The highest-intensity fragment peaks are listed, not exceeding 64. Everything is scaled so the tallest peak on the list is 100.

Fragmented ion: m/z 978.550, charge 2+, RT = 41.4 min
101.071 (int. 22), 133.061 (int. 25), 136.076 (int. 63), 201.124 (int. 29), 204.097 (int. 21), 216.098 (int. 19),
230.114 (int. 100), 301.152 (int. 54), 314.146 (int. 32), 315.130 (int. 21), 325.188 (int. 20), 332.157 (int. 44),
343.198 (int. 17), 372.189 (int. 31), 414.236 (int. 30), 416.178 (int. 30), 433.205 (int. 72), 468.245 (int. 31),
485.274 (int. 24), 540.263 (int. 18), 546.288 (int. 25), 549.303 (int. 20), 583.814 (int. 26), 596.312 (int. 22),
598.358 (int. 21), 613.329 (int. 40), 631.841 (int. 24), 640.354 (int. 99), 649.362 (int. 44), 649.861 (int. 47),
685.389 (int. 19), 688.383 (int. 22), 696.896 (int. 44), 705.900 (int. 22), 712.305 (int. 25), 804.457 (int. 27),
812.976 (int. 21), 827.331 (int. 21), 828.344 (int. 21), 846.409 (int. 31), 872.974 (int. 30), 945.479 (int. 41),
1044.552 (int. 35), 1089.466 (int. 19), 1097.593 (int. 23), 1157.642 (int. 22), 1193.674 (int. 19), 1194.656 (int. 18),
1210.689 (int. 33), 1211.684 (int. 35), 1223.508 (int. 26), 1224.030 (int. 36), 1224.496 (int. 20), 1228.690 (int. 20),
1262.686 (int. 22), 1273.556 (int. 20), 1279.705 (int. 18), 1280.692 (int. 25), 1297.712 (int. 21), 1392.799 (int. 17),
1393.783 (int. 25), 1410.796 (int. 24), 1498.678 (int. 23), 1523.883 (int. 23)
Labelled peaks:
m/z 101.071: a1
m/z 133.061: y1
m/z 201.124: int(LS)
m/z 204.097: y2
m/z 216.098: b2
m/z 230.114: int(TQ)
m/z 301.152: int(TQA)
m/z 314.146: y3-H2O
m/z 315.130: y3-NH3
m/z 325.188: int(ITQ-H2O)
m/z 332.157: y3
m/z 343.198: int(ITQ)
m/z 372.189: b4
m/z 414.236: int(ITQA)
m/z 416.178: y4-NH3
m/z 433.205: y4
m/z 468.245: b5-NH3
m/z 485.274: b5
m/z 546.288: y5
m/z 549.303: b10++
m/z 596.312: b6-NH3
m/z 613.329: b6
m/z 640.354: b12-H2O++
m/z 649.362: b12++
m/z 649.861: b12++ iso1
m/z 696.896: b13-H2O++
m/z 705.900: b13++
m/z 804.457: b15-NH3++
m/z 812.976: b15++
m/z 1097.593: b10
m/z 1210.689: b11
m/z 1211.684: b11 iso1
m/z 1279.705: b12-H2O
m/z 1280.692: b12-NH3
m/z 1297.712: b12
m/z 1392.799: b13-H2O
m/z 1393.783: b13-NH3
m/z 1410.796: b13
m/z 1523.883: b14
Top hit: QSGVLQKNELLSIITQAN, probability 0.90
PTMs: none | Monoisotopic mass: 1955.0688 Da | Matched intensity: 67% | Backbone bonds with an ion: 12 of 17 | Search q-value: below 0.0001 | Protein match: Thioredoxin (Celly_3187, F0REI9) | Taxon: Cellulophaga lytica

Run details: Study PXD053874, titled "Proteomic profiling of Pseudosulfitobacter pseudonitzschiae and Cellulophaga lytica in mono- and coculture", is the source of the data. Species in the dataset: Cellulophaga lytica and Pseudosulfitobacter pseudonitzschiae. Sample details: material: cells from agar colonies; medium: RMAR agar (1.2% agar). Digestion enzyme: trypsin. Spectra were acquired by HCD fragmentation; the instrument was Orbitrap Exploris 480.